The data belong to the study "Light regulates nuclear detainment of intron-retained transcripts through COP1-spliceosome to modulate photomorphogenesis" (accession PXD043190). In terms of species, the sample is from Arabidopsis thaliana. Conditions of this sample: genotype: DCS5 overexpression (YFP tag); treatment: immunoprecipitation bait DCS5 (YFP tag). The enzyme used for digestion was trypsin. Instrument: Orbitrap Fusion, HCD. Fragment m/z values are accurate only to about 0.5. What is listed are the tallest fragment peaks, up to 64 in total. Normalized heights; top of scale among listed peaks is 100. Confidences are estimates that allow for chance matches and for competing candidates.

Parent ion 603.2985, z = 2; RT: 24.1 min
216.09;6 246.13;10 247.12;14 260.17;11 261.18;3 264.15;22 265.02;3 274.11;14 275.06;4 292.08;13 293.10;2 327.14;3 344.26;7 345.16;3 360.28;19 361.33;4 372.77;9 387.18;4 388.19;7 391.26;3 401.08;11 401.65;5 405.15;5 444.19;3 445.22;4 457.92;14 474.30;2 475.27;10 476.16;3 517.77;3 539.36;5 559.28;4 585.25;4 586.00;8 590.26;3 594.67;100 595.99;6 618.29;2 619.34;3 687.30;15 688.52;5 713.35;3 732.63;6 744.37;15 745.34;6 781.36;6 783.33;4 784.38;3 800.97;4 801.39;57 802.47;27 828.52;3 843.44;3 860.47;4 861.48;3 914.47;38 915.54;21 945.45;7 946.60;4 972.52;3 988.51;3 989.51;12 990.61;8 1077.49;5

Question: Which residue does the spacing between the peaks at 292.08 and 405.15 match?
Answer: Gap 113.07: leucine or isoleucine (L/I), residue mass 113.08.

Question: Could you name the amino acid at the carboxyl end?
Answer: The residue is arginine (R).

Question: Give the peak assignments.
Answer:
264.15,a2
274.11,b2-H2O
292.08,b2
344.26,y6++
360.28,y3
361.33,y3 iso1
372.77,y7++
387.18,b3-H2O
388.19,b3-NH3
401.08,y8++
405.15,b3
444.19,b4-H2O
445.22,b4-NH3
457.92,y9++
475.27,y4
476.16,y4 iso1
539.36,y10++
590.26,y5
594.67,precursor-H2O++
687.30,y6
713.35,b7-H2O
744.37,y7
745.34,y7 iso1
783.33,y8-H2O
801.39,y8
802.47,y8 iso1
914.47,y9
915.54,y9 iso1
1077.49,y10

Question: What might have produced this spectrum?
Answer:
* QYLGGPDDGKR (99%)

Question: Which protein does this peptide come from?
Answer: Phosphoglycolate phosphatase 1B, chloroplastic (PGLP1B, P0DKC4), residues 184 to 194 (not unique: other genes encoding it, 1).